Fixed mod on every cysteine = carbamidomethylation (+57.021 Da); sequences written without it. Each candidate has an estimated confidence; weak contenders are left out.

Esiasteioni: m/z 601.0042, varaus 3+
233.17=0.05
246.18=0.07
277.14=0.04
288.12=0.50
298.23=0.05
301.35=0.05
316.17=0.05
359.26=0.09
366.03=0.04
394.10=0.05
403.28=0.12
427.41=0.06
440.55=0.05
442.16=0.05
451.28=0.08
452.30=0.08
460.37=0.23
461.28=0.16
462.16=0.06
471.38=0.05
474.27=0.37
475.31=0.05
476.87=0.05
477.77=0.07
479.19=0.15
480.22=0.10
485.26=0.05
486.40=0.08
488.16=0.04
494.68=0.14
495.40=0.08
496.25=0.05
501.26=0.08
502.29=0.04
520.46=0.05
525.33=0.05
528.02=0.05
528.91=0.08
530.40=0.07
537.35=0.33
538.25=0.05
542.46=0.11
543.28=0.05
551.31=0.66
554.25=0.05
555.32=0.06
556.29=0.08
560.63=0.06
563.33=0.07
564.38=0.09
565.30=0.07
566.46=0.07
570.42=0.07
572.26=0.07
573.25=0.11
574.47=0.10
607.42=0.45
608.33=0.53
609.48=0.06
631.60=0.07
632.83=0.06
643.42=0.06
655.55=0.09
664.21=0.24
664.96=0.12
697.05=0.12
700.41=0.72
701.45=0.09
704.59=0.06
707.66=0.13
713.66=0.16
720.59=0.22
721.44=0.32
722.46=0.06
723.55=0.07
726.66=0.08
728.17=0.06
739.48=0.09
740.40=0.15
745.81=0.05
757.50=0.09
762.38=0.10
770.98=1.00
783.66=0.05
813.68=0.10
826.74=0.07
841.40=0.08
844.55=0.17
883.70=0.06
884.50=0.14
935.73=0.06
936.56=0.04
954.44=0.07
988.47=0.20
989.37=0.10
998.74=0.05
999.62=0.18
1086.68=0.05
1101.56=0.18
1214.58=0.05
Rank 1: IFDVRN[Deamidated]GGQILIADLR (75%) or IFDVRNGGQ[Deamidated]ILIADLR (20%)
Positional isomers that this scan does not fully resolve.
Source protein: Protein SEC13 homolog (SEC13, P55735)
Peak labels, assuming the first: 770.98 (y14++) | 700.41 (y6+) | 551.31 (b10++) | 608.33 (b11++) | 288.12 (y2+) | 474.27 (y4+) | 664.21 (y12++ or b12++) | 988.47 (b9+) | 1101.56 (b10+) | 844.55 (y15++) | 713.66 (y13++) | 494.68 (b9++) | 403.28 (y3+) | 542.46 (b10-H2O++) | 989.37 (b9+ 13C) | 701.45 (y6+ 13C) | 757.50 (b14++) | 655.55 (b12-H2O++ or y12-NH3++) | 471.38 (y8++) | 316.17 (b5++) | 233.17 (a2+) | 1214.58 (b11+)

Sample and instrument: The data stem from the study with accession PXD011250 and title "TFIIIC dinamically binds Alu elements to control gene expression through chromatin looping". Biological source: Homo sapiens. Recorded for this sample: extract: chromatin immunoprecipitation, on-bead tryptic digest. Proteolytic enzyme: trypsin. How were the spectra acquired? On LTQ Orbitrap Velos, using CID. MS2 resolution: low (0.5 m/z tolerance).